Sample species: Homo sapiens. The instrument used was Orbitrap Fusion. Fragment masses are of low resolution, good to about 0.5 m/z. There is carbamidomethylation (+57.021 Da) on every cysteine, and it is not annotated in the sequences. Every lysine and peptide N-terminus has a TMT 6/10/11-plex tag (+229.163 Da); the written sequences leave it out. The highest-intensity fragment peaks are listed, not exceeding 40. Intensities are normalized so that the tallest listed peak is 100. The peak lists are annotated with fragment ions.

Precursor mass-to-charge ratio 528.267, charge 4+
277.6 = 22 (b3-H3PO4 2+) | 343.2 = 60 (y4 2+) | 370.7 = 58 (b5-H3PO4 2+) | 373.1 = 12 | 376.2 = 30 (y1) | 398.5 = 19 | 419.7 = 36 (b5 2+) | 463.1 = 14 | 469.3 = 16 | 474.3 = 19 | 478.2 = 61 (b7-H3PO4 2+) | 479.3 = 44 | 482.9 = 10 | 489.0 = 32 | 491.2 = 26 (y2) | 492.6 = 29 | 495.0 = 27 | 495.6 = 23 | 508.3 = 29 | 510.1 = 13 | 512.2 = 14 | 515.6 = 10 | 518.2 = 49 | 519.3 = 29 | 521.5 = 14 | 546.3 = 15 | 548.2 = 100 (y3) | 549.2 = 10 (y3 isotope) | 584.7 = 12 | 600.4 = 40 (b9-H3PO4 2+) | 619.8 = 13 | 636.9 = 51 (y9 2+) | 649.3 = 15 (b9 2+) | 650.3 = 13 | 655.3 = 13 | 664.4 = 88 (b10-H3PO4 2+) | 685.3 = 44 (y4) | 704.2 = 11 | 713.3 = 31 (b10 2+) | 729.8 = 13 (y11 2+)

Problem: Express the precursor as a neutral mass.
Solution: Taking the proton mass 1.00728 off the m/z and then multiplying by 4 gives 2109.039 Da.

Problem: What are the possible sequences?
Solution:
1. RVS[Phospho]ADSQPFQHGDK (confidence 99%)

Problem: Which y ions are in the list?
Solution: y1, y2, y3, y4, y9 and y11.

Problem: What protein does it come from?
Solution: E3 ubiquitin-protein ligase MIB2 (MIB2, Q96AX9), residues 249 to 262.

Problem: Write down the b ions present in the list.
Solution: b5, b9 and b10.

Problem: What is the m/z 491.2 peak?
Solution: Identity of m/z 491.2: y2 - the last 2 residues (DK), charge 1+.